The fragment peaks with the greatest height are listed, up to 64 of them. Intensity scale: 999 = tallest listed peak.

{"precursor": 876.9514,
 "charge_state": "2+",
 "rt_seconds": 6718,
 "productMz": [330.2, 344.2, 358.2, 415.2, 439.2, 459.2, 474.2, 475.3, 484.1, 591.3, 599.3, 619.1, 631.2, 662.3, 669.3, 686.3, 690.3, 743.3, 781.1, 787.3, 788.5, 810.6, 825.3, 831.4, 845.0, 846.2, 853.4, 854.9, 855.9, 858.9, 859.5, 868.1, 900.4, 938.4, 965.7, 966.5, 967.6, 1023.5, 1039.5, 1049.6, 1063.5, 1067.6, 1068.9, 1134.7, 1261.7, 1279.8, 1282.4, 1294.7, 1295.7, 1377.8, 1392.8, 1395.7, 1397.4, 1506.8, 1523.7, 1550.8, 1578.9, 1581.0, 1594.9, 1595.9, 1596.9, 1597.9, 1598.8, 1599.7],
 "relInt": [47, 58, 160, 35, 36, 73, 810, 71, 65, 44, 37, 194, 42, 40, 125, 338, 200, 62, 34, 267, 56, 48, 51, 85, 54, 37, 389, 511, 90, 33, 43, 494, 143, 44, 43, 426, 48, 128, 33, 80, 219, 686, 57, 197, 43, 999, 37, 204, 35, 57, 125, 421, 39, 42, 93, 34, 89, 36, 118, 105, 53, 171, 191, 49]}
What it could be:
#1 [+229.1629]-QTC[+57.0215]AYLTPDLWR - 99%
Mods: a TMT 6/10/11-plex tag on the N-terminus and carbamidomethylation on C3
Elemental formula: C76[13C]4H122N19[15N]O22S
Theoretical neutral mass: 1751.8868 Da
Precursor mass error: +0.8 ppm
Intensity explained: 74%
Bonds covered: 10 of 11
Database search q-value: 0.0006
Source protein: Small ribosomal subunit protein uS5 (PAPYR_3438, A0ABQ9YN29)
Protein positions: 237-248
Taxon: Paratrimastix pyriformis
Measured neutral mass: 1751.888 Da
Specificity: one end was not made by the enzyme
Annotation:
| m/z | ion |
|---|---|
| 474.2 | y3 |
| 686.3 | y5 |
| 787.3 | y6 |
| 900.4 | y7 |
| 1063.5 | y8 |
| 1134.7 | y9 |
| 1294.7 | y10 |
| 1395.7 | y11 |
| 358.2 | b1 |
| 459.2 | b2 |
| 619.1 | b3 |
| 690.3 | b4 |
| 853.4 | b5 |
| 966.5 | b6 |
| 1067.6 | b7 |
| 1279.8 | b9 |
| 1392.8 | b10 |
| 1578.9 | b11 |
| 344.2 | y2-NH3 |
| 669.3 | y5-NH3 |
| 1377.8 | y11-H2O |
| 1049.6 | b7-H2O |
| 1261.7 | b9-H2O |
| 330.2 | a1 |
| 591.3 | a3 |
| 662.3 | a4 |
| 1039.5 | a7 |
| 1550.8 | a11 |
| 868.1 | precursor-H2O(2+) |
| 475.3 | y3 13C |
| 788.5 | y6 13C |
| 967.6 | b6 13C |
| 1295.7 | y10 13C |

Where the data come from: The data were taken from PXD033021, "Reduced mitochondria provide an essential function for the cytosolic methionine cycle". The material is from Paratrimastix pyriformis. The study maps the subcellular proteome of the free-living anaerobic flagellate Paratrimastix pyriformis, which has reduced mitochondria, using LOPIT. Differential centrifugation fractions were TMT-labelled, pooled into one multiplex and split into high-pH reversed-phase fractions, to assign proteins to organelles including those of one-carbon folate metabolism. Experimental condition: material: cells; tmt channels: differential centrifugation subcellular fractions (LOPIT). Proteolysis was carried out with trypsin. For these measurements the instrument was Orbitrap Fusion and fragmentation was done by CID. Fragment masses are of low resolution, good to about 0.5 m/z.